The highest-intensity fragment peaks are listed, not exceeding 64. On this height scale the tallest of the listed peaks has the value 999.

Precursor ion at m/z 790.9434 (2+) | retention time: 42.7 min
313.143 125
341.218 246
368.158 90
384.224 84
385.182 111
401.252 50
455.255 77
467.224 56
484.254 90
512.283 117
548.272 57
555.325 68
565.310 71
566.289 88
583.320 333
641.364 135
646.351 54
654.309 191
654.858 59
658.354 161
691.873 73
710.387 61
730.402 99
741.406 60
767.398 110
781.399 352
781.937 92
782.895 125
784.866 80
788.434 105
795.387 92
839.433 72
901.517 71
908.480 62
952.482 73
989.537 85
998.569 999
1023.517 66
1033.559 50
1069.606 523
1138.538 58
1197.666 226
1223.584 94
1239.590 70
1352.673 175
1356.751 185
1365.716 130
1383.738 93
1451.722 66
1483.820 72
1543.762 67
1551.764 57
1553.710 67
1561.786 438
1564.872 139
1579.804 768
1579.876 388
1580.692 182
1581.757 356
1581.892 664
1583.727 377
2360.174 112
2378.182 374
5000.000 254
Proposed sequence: VVGQQAPIFTQAPPK
Confidence in the match: 99%
Modified residues: none
Elemental formula: C73H117N19O20
Monoisotopic mass: 1579.8722 Da
Precursor mass error: +0.0 ppm
Explained intensity: 34%
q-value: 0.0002
Order taken from the database: G3-Q4, T10-A12, P13-K15
Labelled peaks: 341.218 -> y3, 384.224 -> b4, 385.182 -> internal-GQQA, 512.283 -> b5, 555.325 -> a6, 565.310 -> b6-H2O, 566.289 -> b6-NH3, 583.320 -> b6, 641.364 -> y6, 654.858 -> y12-NH3++, 658.354 -> internal-PIFTQA, 691.873 -> y13++, 741.406 -> y14++, 781.937 -> precursor-H2O++, 788.434 -> y7, 901.517 -> y8, 998.569 -> y9, 1069.606 -> y10, 1197.666 -> y11, 1365.716 -> y13-NH3

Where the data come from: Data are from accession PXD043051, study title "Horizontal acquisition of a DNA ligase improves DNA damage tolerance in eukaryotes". The sample derives from Adineta vaga. Conditions of this sample: material: whole animal soluble protein extract. Protease used: trypsin. Spectrometer: timsTOF Pro.